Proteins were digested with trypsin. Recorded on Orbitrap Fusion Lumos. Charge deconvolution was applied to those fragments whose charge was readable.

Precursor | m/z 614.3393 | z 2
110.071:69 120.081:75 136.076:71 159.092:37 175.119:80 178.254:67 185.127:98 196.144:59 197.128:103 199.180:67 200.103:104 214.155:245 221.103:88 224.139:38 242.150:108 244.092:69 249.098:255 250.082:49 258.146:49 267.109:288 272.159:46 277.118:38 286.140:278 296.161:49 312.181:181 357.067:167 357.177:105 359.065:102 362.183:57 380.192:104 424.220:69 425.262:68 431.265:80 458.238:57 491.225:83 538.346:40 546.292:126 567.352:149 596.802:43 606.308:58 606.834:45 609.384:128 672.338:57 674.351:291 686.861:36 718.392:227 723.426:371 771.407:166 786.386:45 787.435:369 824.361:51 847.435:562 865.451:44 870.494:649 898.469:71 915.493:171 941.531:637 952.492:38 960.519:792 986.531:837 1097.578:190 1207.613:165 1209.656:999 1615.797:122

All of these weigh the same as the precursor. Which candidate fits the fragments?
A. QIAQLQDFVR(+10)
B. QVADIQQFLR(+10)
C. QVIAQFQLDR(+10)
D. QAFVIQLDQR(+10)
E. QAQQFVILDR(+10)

A, that is, QIAQLQDFVR(+10). How many b and y ions does each candidate match? 8 for A, 1 for B, 1 for C, 3 for D and 2 for E.

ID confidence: 0.99
Annotated peaks:
| m/z | ion |
|---|---|
| 120.081 | imm(F) |
| 185.127 | y1 |
| 214.155 | a2 |
| 224.139 | b2-H2O |
| 242.150 | b2 |
| 296.161 | b3-NH3 |
| 357.177 | internal LQD |
| 424.220 | b4-NH3 |
| 431.265 | y3 |
| 546.292 | y4 |
| 674.351 | y5 |
| 787.435 | y6 |
| 898.469 | y7-NH3 |
| 915.493 | y7 |
| 986.531 | y8 |